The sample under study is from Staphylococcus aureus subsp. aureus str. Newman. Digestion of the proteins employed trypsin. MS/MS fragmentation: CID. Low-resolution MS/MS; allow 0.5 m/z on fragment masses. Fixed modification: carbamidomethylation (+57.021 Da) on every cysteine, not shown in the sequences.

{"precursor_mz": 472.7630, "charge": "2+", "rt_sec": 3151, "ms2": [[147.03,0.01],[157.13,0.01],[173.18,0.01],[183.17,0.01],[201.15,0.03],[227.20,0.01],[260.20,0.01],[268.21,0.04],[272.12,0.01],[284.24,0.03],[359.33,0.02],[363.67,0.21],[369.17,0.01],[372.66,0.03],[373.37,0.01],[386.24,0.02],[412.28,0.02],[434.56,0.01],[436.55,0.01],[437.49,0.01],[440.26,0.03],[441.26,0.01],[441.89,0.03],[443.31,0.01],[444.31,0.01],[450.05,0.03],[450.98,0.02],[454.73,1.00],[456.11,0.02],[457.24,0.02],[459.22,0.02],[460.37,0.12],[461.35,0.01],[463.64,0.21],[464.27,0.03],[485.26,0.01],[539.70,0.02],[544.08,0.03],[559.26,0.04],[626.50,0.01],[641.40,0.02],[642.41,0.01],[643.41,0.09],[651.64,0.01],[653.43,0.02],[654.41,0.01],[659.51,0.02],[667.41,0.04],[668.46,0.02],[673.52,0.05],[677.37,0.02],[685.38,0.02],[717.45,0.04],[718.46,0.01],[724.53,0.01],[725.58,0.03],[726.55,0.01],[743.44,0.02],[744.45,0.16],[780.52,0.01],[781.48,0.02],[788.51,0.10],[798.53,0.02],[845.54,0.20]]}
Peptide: VTTPYDLK(+8)
Estimated probability: 0.98
Not ruled out: none close
Molecular formula: C37[13C]6H69N7[15N]2O14 | Precursor error: +0.9 ppm | Share of listed intensity explained: 32%
Ion assignments: 201.15 b2, 268.21 y2, 284.24 b3-H2O, 363.67 y6-H2O^2, 372.66 y6^2, 463.64 p-H2O^2, 643.41 y5, 677.37 b6, 744.45 y6, 845.54 y7